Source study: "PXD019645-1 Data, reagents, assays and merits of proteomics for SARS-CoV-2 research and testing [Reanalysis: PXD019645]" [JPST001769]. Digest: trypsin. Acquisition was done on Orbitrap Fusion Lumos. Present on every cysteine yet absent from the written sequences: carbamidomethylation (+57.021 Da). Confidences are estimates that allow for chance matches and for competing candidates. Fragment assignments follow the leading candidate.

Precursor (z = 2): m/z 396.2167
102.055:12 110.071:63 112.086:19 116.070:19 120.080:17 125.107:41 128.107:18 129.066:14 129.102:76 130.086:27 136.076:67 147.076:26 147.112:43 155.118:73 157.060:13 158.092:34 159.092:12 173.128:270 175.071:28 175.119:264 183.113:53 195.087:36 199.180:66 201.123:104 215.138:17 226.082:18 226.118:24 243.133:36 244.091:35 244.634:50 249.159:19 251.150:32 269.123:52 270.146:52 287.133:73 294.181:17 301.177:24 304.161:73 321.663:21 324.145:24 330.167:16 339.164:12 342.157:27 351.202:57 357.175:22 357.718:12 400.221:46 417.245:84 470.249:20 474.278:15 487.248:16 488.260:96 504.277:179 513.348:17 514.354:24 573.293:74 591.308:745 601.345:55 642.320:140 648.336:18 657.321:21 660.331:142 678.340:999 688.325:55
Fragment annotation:
175.12  y1 +R
304.16  y2 +E
417.25  y3 +L
504.28  y4 +S
591.31  y5 +S
678.34  y6 +S
201.12  b2 +LS
158.09  y1-NH3
287.13  y2-NH3
400.22  y3-NH3
487.25  y4-NH3
573.29  y5-H2O
660.33  y6-H2O
183.11  b2-H2O
270.15  b3-H2O
357.18  b4-H2O
173.13  a2
147.08  int SS-CO
157.06  int SS-H2O
175.07  int SS
215.14  int LE-CO
243.13  int LE
330.17  int SLE
102.06  immonium E
112.09  immonium R-NH3
Suggested sequence: LSSSLER
Match probability: 99%
Also possible: nothing close
Mods: none | Molecular formula: C32H58N10O13 | Explained intensity: 70% | Stretches of unproven order: none